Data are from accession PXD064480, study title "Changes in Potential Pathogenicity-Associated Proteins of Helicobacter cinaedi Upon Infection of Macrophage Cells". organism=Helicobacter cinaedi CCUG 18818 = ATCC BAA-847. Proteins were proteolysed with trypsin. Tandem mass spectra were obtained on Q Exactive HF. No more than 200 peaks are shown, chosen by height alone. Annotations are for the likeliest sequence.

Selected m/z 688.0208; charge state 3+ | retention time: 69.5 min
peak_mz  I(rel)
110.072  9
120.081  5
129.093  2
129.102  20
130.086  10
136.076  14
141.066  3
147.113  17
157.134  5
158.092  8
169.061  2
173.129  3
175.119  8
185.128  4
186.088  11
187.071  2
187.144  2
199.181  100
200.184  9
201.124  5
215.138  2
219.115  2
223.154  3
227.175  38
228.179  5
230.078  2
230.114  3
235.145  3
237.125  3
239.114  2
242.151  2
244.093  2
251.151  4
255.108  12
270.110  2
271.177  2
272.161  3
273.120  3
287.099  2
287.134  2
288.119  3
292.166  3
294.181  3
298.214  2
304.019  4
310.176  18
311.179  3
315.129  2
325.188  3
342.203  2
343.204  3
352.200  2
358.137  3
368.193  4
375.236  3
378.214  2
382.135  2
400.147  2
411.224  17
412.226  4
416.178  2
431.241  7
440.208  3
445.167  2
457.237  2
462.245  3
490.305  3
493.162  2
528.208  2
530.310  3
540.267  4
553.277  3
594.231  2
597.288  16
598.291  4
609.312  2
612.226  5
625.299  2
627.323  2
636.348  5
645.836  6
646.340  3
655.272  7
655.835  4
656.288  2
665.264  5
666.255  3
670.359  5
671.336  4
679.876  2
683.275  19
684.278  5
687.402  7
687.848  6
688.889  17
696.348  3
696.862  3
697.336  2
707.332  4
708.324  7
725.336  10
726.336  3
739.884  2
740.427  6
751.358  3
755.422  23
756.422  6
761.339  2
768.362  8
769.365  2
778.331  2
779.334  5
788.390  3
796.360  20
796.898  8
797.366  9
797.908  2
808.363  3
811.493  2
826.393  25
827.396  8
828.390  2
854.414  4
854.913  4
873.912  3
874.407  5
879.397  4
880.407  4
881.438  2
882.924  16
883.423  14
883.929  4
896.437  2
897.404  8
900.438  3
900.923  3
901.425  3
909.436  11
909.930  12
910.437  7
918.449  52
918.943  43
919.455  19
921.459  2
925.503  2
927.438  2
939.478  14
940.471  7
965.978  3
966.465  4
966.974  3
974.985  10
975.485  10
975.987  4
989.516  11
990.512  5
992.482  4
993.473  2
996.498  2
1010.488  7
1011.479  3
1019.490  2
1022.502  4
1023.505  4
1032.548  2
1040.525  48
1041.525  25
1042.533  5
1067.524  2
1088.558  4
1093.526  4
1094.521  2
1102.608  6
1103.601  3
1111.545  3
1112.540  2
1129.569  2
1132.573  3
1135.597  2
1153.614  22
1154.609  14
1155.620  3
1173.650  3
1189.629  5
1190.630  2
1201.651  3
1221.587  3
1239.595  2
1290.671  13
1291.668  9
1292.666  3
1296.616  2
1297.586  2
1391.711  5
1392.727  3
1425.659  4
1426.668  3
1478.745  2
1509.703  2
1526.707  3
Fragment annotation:
- immonium H, 110.072
- y1-H2O, 129.102
- y1-NH3, 130.086
- immonium Y, 136.076
- y1, 147.113
- internal LA-CO, 157.134
- internal GE-H2O, 169.061
- internal LA, 185.128
- internal GE, 187.071
- internal IT-CO, 187.144
- a2, 199.181
- a2 13C, 200.184
- internal IT, 215.138
- internal HI-CO, 223.154
- b2, 227.175
- b2 13C, 228.179
- internal DN, 230.078
- internal TQ, 230.114
- internal TH, 239.114
- internal LAG, 242.151
- internal AGD, 244.093
- internal HI, 251.151
- internal GET-H2O, 270.110
- internal GDN, 287.099
- internal TQG, 287.134
- internal GET, 288.119
- y2-H2O, 292.166
- b3, 298.214
- y2, 310.176
- y2 13C, 311.179
- internal QGE, 315.129
- internal THI, 352.200
- internal AGDN, 358.137
- y3, 411.224
- y3 13C, 412.226
- internal TQGE, 416.178
- y4, 540.267
- y5, 597.288
- y5 13C, 598.291
- y11 2+, 645.836
- y11 2+ 13C, 646.340
- b7, 671.336
- y6-H2O, 707.332
- y6-NH3, 708.324
- y13 2+, 739.884
- y14-NH3 2+, 788.390
- y14 2+, 796.898
- y7, 826.393
- y7 13C, 827.396
- y15 2+, 854.414
- y15 2+ 13C, 854.913
- y16-H2O 2+, 873.912
- y16-NH3 2+, 874.407
- y16 2+, 882.924
- y16 2+ 13C, 883.423
- y16 2+ 13C2, 883.929
- b9, 909.436
- b9 13C, 910.437
- y17 2+, 918.449
- y17 2+ 13C, 918.943
- y8-H2O, 921.459
- y8, 939.478
- y18-H2O 2+, 965.978
- y18-NH3 2+, 966.465
- y18-NH3 2+ 13C, 966.974
- y18 2+, 974.985
- y18 2+ 13C, 975.485
- y18 2+ 13C2, 975.987
- y9, 1040.525
- y9 13C, 1041.525
- y9 13C2, 1042.533
- y10-H2O, 1135.597
- y10, 1153.614
- y10 13C, 1154.609
- y10 13C2, 1155.620
- y11, 1290.671
- y11 13C, 1291.668
- y11 13C2, 1292.666
- y12, 1391.711
- y13, 1478.745
Proposed sequence: ILAGDNSTHITLTQGETYK (very strong, 99%)
Theoretical neutral mass: 2061.0378 Da; Precursor mass error: +1.3 ppm; Matched intensity: 59%; Protein match: Molybdopterin molybdenumtransferase (moeA_2, A0AAI8MNR8); Location: 71-89; Taxon: Helicobacter cinaedi; Neutral mass: 2061.041 Da
Looks chimeric with: NASLAYPQVHFK/2 at m/z 687.86, with b2 186.088, b3 273.120, y2 294.181, y3 431.241, b5 457.237, y4 530.310, y6 755.422, y8 989.516, y9 1102.608, y10 1189.629